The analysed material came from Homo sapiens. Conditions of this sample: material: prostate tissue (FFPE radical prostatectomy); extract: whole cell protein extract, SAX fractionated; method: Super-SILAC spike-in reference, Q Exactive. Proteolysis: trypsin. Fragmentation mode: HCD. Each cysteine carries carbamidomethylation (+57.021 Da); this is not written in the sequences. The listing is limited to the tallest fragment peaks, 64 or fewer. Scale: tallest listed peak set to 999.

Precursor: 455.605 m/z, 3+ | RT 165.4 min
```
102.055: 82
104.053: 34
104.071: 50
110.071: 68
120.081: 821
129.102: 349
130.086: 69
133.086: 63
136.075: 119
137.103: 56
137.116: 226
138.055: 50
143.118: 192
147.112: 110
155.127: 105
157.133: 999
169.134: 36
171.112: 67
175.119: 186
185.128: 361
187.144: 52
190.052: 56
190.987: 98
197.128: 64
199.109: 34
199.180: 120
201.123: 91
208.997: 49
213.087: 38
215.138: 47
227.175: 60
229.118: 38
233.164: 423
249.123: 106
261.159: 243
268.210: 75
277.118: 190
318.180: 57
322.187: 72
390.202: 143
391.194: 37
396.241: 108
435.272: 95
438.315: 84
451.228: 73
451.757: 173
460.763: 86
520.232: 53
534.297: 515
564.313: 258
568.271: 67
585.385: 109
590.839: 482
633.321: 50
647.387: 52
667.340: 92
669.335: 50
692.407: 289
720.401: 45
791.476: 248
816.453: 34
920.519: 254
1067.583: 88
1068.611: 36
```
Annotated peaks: y1 +R 175.119, y2 +F 322.187, y3 +I 435.272, y4 +E 564.313, y5 +K 692.407, y6 +V 791.476, y6^2+ 396.241, y7 +E 920.519, y7^2+ 460.763, y8 +F 1067.583, y8^2+ 534.297, y9^2+ +L 590.839, y10^2+ +L 647.387, b2 +AL 185.128, y7-H2O^2+ 451.757, a2 157.133, internal-LL-CO 199.180, internal-EV-CO 201.123, internal-LL 227.175, internal-EV 229.118, internal-LF-CO 233.164, internal-FE-CO 249.123, internal-LF 261.159, internal-FE 277.118, internal-LFE 390.202, imm. E 102.055, imm. F 120.081
Best hit: ALLFEVKEIFR
Est. probability: 99%
Modified residues: none
Matched intensity: 69%
Bonds covered: 10 of 10
Protein's organism: Homo sapiens
Neutral mass: 1363.793 Da